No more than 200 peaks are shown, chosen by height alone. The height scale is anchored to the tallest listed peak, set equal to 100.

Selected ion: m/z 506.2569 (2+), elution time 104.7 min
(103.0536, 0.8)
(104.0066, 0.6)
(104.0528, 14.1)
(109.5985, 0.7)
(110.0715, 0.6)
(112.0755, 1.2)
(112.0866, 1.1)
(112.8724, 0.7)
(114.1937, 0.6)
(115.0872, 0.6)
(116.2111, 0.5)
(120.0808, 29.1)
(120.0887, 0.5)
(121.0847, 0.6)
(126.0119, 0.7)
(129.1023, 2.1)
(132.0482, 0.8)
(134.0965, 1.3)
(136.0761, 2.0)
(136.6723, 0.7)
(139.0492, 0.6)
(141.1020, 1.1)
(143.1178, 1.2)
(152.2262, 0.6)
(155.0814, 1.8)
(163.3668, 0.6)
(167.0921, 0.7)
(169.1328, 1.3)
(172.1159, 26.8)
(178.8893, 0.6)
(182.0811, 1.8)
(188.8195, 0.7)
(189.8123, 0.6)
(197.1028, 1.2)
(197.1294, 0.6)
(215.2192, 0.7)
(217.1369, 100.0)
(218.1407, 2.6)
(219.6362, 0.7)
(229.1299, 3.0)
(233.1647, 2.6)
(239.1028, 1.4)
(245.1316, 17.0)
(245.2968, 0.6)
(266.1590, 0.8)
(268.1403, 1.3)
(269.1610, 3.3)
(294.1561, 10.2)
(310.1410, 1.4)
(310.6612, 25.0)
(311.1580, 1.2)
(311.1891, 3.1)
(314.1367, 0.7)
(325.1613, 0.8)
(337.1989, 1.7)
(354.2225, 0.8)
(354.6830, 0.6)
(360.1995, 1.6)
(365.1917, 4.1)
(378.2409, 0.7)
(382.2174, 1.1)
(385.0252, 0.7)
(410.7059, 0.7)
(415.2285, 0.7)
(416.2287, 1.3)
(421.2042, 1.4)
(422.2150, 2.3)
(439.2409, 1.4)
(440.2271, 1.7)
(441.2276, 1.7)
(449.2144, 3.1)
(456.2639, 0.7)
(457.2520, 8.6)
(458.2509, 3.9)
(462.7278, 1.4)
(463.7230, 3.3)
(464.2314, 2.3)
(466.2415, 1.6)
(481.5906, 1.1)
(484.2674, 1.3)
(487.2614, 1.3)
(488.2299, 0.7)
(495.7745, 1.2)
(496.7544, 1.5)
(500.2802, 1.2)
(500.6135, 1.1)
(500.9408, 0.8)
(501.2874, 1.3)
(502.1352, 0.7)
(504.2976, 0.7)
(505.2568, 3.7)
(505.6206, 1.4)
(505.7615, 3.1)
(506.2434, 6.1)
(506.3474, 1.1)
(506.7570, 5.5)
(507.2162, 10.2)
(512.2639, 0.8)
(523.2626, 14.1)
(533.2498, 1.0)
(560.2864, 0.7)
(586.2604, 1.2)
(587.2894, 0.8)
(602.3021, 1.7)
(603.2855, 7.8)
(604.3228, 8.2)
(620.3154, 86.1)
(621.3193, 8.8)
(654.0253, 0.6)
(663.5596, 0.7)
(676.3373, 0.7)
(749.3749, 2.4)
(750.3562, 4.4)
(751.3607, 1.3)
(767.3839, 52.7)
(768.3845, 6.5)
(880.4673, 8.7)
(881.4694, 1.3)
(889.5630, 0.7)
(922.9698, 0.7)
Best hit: MIFPGRAGY
ID confidence: confident
Chemical formula: C47H70N12O11S
Precursor error: -1.5 ppm
Bonds covered: 8 of 8
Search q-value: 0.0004
Taxon: Homo sapiens
Order not fixed by the main ion series: none
Peak labels:
217.1369 → a2
620.3154 → y6
767.3839 → y7
120.0808 → Imm-F
310.6612 → y6²⁺
245.1316 → b2
104.0528 → Imm-M
523.2626 → y5
621.3193 → y6+i
880.4673 → y8
603.2855 → y6-NH3
768.3845 → y7+i
750.3562 → y7-NH3
458.2509 → int FPGR
449.2144 → y4-NH3
218.1407 → a2+i
136.0761 → Imm-Y
182.0811 → y1
155.0814 → int PG
466.2415 → y4
439.2409 → int PGRAG
239.1028 → y2
310.1410 → y3
751.3607 → y7-NH3+i
881.4694 → y8+i
382.2174 → int PGRA
112.0866 → Imm-R-NH3
121.0847 → Imm-F+i

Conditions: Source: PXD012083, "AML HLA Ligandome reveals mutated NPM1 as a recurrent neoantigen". The biological source of the sample is Homo sapiens. Sample conditions: material: peripheral blood mononuclear cells; clinical group: acute myeloid leukemia; extract: HLA-bound peptides (immunoprecipitation). Prep note: protease digestion skipped. Frag. method: HCD.